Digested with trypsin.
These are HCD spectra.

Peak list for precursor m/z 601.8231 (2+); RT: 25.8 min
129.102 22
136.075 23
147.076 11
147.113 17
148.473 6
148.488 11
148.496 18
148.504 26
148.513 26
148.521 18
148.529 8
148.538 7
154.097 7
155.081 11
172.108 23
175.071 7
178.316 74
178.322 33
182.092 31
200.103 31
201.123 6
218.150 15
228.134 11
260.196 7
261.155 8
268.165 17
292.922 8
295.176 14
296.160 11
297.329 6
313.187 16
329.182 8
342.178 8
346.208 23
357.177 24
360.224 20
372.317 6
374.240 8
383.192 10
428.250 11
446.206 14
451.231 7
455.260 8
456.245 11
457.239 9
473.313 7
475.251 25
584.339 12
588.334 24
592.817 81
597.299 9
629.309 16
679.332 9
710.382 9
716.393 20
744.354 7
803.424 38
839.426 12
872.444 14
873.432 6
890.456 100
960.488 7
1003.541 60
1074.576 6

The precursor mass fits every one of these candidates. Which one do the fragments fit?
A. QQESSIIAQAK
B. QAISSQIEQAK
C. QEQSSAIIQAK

(B)

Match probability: 99%
Peak identities:
129.10: y_1-H2O
147.08: SS-CO internal
147.11: y_1
172.11: a_2
175.07: SS internal
182.09: b_2-H2O
200.10: b_2
201.12: y_2-NH3
218.15: y_2
295.18: b_3-H2O
296.16: b_3-NH3
313.19: b_3
329.18: y_3-NH3
346.21: y_3
383.19: b_4-NH3
457.24: y_4-H2O
475.25: y_4
588.33: y_5
592.82: parent-H2O^2
597.30: b_6-H2O
710.38: b_7-H2O
716.39: y_6
803.42: y_7
839.43: b_8-H2O
872.44: y_8-H2O
873.43: y_8-NH3
890.46: y_8
1003.54: y_9
1074.58: y_10